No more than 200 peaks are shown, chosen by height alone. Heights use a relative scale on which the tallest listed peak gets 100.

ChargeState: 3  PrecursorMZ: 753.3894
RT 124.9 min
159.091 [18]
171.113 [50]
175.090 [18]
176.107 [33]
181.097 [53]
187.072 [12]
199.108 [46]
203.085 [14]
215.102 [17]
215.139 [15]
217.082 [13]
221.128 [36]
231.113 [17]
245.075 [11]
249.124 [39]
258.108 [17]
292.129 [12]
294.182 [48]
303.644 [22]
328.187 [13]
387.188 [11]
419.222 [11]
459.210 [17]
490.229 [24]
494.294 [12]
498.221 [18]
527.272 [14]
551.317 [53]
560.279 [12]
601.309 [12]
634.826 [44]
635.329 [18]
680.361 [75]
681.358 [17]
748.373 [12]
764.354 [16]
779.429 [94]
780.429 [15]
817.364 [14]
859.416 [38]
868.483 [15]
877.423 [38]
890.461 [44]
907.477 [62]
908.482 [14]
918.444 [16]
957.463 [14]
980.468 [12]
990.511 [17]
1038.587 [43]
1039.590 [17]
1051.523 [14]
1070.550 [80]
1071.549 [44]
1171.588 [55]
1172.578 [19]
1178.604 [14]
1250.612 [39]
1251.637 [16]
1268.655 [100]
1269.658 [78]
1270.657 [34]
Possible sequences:
- FTITDELGIPTYQVEGSIFK	high
Calculated monoisotopic mass: 2257.1518 Da | Precursor mass error: -2.4 ppm | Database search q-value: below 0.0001 | Taxon: Streptococcus mutans | Measured neutral mass: 2257.146 Da | Order taken from the database: F1-T2, I3-G8, S17-I18, F19-K20
Ion assignments:
1268.655  y11
779.429  y7
1070.550  y9
1269.658  y11 M+1
680.361  y6
907.477  y8
1171.588  y10
181.097  internal-PT-H2O
551.317  y5
171.113  internal-LG
294.182  y2
199.108  internal-PT
1071.549  y9 M+1
890.461  y8-NH3
634.826  y11 2+
249.124  b2
859.416  b8-H2O
877.423  b8
221.128  a2
1270.657  y11 M+2
490.229  internal-PTYQ
635.329  y11 2+ M+1
459.210  internal-ITDE
990.511  b9
231.113  b2-H2O
1251.637  y11-NH3
215.139  internal-TI
780.429  y7 M+1
908.482  y8 M+1
527.272  y9-NH3 2+
217.082  internal-TD
292.129  internal-YQ
494.294  y4
187.072  internal-EG
560.279  b5-H2O
245.075  internal-DE
387.188  internal-EGSI

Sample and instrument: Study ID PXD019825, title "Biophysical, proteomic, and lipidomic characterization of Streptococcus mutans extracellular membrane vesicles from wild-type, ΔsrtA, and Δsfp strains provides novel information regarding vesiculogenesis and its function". The sample was taken from Streptococcus mutans serotype C. Sample conditions: material: cytoplasmic membrane; medium: Terleckyj defined medium; genotype: sfp deletion. Protease for the digest: trypsin. MS instrument: Q Exactive HF.